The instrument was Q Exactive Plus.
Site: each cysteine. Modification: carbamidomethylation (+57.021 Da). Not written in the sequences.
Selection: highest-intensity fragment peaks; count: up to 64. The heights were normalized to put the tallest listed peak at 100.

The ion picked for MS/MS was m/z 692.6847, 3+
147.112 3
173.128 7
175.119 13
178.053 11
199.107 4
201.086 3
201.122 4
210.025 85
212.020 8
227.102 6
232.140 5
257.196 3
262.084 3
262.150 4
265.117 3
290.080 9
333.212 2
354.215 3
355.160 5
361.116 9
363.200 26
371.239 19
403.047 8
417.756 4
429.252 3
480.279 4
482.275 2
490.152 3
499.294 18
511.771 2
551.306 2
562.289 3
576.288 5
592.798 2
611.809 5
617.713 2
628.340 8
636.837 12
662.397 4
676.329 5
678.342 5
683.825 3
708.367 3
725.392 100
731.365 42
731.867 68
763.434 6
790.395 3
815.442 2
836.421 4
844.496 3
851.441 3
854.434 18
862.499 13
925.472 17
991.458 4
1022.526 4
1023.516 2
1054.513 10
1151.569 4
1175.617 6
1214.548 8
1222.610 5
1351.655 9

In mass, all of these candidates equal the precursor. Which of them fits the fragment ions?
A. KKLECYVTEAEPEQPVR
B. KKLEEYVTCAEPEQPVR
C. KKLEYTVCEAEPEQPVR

C; KKLEYTVCEAEPEQPVR. Matched b and y ions: 18 for A, 15 for B and 21 for C.

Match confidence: almost certain
Fragment assignments:
173.13 internal TV-CO
175.12 y1
199.11 internal EP-CO
201.09 internal EA
201.12 internal TV
227.10 internal EP
257.20 b2
262.08 internal CE-CO
265.12 internal YT
290.08 internal CE
354.22 y3-NH3
355.16 internal PEQ
361.12 internal CEA
363.20 y6 2+
371.24 y3
482.28 y4-NH3
490.15 internal CEAE
499.29 y4
511.77 b8 2+
576.29 b9 2+
611.81 b10 2+
628.34 y5
676.33 b11 2+
708.37 y6-NH3
725.39 y6
763.43 b6
836.42 y7-H2O
844.50 b7-H2O
854.43 y7
862.50 b7
925.47 y8
1022.53 b8
1023.52 b8 iso1
1054.51 y9
1151.57 b9
1214.55 y10
1222.61 b10
1351.66 b11